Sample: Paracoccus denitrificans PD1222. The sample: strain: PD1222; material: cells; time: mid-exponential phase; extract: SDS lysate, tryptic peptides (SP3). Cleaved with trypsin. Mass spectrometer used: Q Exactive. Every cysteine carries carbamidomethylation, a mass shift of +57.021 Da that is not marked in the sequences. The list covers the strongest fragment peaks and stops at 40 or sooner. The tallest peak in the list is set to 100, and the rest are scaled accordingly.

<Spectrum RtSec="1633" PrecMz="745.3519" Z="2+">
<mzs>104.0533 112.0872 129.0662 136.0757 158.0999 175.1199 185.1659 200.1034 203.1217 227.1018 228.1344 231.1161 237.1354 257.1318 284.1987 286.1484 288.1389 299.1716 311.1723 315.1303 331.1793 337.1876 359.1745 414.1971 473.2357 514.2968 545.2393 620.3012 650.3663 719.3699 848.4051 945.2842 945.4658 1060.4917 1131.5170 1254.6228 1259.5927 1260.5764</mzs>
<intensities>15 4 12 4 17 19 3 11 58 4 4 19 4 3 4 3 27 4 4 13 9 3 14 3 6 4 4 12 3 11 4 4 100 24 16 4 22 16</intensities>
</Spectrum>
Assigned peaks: 175.1199 [y1] | 620.3012 [y5] | 719.3699 [y6] | 848.4051 [y7] | 945.4658 [y8] | 473.2357 [y8(2+)] | 1060.4917 [y9] | 1259.5927 [y12] | 231.1161 [b2] | 288.1389 [b3] | 359.1745 [b4] | 545.2393 [b6] | 286.1484 [y2-NH3] | 203.1217 [a2] | 331.1793 [a4] | 129.0662 [GA internal] | 200.1034 [GAA internal] | 227.1018 [PE internal] | 228.1344 [VGA internal] | 299.1716 [VGAA internal] | 315.1303 [GAAD internal] | 104.0533 [Imm-M] | 112.0872 [Imm-R-NH3]
Candidate peptides:
#1 MVGAADPEVSETQR, probability 0.99
Error: +0.9 ppm | Cleavages seen: 9 of 13 | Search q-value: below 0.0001 | Protein match: Acyl-CoA dehydrogenase domain protein (Pden_3224, A1B711) | Residues: 534-547 | Taxon: Paracoccus denitrificans